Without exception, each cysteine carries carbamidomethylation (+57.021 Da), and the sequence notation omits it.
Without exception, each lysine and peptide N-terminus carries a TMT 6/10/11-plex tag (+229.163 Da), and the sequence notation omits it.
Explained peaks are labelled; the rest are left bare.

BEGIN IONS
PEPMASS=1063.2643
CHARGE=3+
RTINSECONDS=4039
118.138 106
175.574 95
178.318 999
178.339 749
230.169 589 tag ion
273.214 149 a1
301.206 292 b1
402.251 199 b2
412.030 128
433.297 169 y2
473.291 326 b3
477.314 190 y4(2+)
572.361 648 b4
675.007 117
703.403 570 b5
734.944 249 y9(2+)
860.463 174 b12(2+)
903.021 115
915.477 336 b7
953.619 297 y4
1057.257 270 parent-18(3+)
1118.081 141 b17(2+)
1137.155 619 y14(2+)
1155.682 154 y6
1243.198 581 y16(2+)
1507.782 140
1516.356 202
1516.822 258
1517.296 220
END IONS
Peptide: ATAVMPDGQFKDISLSDYKGK
Conf.: 99%
Theoretical neutral mass: 3186.7770 Da
Precursor mass error: -1.9 ppm
Backbone bonds with an ion: 10 of 20
Stretches of unproven order: P6-D7, G8-D12, I13-L15, S16-D17, Y18-K19, G20-K21

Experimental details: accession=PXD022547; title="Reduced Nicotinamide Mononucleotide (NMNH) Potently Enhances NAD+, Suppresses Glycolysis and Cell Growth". The sample was prepared from Homo sapiens. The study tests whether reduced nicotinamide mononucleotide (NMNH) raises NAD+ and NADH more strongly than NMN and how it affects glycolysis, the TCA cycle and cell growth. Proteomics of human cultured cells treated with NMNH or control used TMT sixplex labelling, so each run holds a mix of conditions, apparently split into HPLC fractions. Proteins extracted in 8 M urea, reduced, alkylated, trypsin digested 14 h, TMT sixplex labelled, pooled, desalted, HPLC fractionated; nano-LC-MS/MS on Orbitrap Fusion Lumos in data-dependent acquisition. Experimental condition: material: cultured cells. The proteins underwent trypsin digestion. Instrument used: Orbitrap Fusion Lumos. Fragmentation used: HCD.